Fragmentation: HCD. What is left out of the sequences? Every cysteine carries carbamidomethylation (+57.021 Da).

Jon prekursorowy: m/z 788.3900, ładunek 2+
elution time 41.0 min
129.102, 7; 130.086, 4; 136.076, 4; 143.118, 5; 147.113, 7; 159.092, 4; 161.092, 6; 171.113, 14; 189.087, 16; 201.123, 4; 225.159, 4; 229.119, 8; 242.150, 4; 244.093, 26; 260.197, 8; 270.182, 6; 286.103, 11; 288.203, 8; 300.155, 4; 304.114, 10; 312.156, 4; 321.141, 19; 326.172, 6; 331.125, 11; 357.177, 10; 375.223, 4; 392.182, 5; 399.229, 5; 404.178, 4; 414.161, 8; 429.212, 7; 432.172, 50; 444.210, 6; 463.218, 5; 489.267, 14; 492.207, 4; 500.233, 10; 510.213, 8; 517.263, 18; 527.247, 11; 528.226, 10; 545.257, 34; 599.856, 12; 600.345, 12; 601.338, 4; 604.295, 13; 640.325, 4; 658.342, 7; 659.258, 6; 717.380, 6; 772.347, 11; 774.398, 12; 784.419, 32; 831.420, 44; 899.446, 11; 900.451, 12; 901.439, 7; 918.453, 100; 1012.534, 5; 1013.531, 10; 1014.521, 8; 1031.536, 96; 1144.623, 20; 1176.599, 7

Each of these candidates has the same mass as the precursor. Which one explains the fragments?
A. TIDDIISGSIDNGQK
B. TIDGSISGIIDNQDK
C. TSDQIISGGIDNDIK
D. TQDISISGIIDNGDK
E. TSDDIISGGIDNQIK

Answer: C, TSDQIISGGIDNDIK.

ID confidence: 0.90
Annotation: 129.10 = y(1)-H2O+; 130.09 = y(1)-NH3+; 143.12 = GI-CO internal; 147.11 = y(1)+; 161.09 = a(2)+; 171.11 = GI internal; 189.09 = b(2)+; 201.12 = IS internal; 229.12 = ID internal; 242.15 = QI internal; 244.09 = DQ internal; 260.20 = y(2)+; 286.10 = b(3)-H2O+; 304.11 = b(3)+; 331.13 = SDQ internal; 357.18 = DQI internal; 375.22 = y(3)+; 404.18 = a(4)+; 414.16 = b(4)-H2O+; 432.17 = b(4)+; 444.21 = SDQI internal; 489.27 = y(4)+; 517.26 = a(5)+; 527.25 = b(5)-H2O+; 528.23 = b(5)-NH3+; 545.26 = b(5)+; 604.30 = y(5)+; 640.33 = b(6)-H2O+; 658.34 = b(6)+; 717.38 = y(6)+; 774.40 = y(7)+; 831.42 = y(8)+; 918.45 = y(9)+; 1013.53 = y(10)-H2O+; 1031.54 = y(10)+; 1144.62 = y(11)+